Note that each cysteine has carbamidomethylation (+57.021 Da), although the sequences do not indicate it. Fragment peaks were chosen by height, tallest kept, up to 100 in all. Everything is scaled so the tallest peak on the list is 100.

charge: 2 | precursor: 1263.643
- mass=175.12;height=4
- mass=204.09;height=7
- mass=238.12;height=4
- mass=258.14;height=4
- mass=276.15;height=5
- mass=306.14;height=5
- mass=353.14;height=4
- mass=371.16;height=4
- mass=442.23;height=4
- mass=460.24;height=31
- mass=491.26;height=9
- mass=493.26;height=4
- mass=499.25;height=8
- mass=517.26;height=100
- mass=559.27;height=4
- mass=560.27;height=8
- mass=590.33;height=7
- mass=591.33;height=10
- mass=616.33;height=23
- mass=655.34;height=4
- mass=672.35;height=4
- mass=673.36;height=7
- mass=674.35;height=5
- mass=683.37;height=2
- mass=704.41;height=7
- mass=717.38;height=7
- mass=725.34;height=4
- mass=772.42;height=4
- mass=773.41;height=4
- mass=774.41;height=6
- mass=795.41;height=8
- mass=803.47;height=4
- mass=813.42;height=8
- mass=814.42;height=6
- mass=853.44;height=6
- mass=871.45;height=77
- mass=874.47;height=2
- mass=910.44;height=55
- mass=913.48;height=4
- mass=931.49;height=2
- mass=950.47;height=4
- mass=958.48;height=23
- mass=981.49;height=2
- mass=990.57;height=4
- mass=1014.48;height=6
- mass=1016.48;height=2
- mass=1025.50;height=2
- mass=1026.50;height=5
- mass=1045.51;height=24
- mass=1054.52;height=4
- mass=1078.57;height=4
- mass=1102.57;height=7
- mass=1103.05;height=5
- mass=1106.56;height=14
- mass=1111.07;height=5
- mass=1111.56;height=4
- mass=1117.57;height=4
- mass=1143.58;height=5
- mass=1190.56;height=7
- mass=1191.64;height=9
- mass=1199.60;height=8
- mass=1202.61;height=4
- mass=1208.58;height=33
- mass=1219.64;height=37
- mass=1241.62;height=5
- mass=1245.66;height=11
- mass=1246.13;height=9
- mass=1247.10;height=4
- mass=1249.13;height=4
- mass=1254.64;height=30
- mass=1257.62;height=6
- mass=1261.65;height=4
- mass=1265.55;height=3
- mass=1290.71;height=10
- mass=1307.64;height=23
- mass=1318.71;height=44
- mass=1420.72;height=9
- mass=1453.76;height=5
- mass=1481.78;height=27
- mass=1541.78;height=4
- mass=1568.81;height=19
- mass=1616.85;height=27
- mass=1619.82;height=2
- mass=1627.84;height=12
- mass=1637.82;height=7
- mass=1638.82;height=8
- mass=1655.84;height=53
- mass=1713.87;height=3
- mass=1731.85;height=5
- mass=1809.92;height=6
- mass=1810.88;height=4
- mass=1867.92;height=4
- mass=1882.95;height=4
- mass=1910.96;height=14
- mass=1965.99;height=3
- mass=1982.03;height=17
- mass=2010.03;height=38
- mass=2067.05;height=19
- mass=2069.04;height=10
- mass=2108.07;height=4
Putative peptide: AAYLGYRDPVIVYSSPGTVGPSEK - high, 99%
Modified residues: none; Formula: C115H176N28O36; Theoretical neutral mass: 2525.2802 Da; Cleavages seen: 16 of 23; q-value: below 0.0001; Precursor neutral mass: 2525.271 Da; Order not shown by the fragments: A1-Y3, G5-R7, P9-V10, P21-S22, E23-K24
Matched peaks: 258.14 y2-H2O | 276.15 y2 | 306.14 b3 | 371.16 int(GPSE) | 442.23 y4-H2O | 460.24 y4 | 499.25 y5-H2O | 517.26 y5 | 616.33 y6 | 717.38 y7 | 774.41 y8 | 795.41 b7 | 853.44 y9-H2O | 871.45 y9 | 910.44 b8 | 958.48 y10 | 1045.51 y11 | 1078.57 a10 | 1102.57 y21-NH3++ | 1106.56 b10 | 1111.07 y21++ | 1117.57 b22-NH3++ | 1190.56 y12-H2O | 1191.64 a11 | 1202.61 b11-NH3 | 1208.58 y12 | 1219.64 b11 | 1254.64 prec-H2O++ | 1290.71 a12 | 1307.64 y13 | 1318.71 b12 | 1420.72 y14 | 1481.78 b13 | 1568.81 b14 | 1616.85 y16 | 1627.84 a15 | 1637.82 b15-H2O | 1638.82 b15-NH3 | 1655.84 b15 | 1713.87 y17-H2O | 1809.92 b17 | 1882.95 a18 | 1910.96 b18 | 1982.03 a19 | 2010.03 b19 | 2067.05 b20 | 2108.07 y20

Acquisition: The sample was taken from Nasonia vitripennis. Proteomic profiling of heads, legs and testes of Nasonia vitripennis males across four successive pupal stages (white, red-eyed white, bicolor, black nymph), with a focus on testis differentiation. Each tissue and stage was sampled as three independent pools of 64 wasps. Digestion protease: trypsin. Instrument used: Q Exactive HF.